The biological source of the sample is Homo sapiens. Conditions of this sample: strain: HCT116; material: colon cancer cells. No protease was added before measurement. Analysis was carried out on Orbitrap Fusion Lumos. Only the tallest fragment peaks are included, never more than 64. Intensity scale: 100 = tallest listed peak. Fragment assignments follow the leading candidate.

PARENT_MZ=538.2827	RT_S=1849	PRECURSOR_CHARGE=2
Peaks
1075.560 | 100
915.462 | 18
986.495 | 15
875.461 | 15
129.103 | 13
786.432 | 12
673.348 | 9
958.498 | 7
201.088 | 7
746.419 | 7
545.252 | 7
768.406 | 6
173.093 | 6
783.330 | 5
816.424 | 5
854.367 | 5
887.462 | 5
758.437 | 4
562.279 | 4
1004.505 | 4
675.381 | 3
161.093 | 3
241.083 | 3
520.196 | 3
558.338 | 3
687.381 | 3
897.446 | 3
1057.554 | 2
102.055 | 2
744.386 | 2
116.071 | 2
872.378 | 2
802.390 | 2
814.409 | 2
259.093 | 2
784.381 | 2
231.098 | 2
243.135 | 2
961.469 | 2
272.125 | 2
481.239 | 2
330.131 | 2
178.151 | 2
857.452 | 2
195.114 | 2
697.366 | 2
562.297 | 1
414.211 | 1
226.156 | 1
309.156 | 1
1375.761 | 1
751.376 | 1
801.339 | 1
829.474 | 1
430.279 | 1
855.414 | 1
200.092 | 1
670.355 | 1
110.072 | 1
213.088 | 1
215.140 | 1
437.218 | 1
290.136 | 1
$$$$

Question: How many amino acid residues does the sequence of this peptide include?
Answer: It contains 9 residues.

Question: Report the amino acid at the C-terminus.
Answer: A, alanine.

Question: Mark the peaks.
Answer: y2 at 161.09; y3 at 290.14; b3 at 414.21; b4 at 545.25; b5 at 673.35; b6 at 786.43; y3-H2O at 272.13; a6 at 758.44; precursor at 1075.56; imm. E at 102.06

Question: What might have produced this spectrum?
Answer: REQMKIEAA
P(correct): 0.99

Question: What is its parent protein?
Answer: Chromodomain-helicase-DNA-binding protein 8 (CHD8, Q9HCK8), residues 1762 to 1770.

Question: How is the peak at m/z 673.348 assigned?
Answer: The ion b5 gives the peak at m/z 673.348; it corresponds to the first 5 residues (REQMK), charge 1+.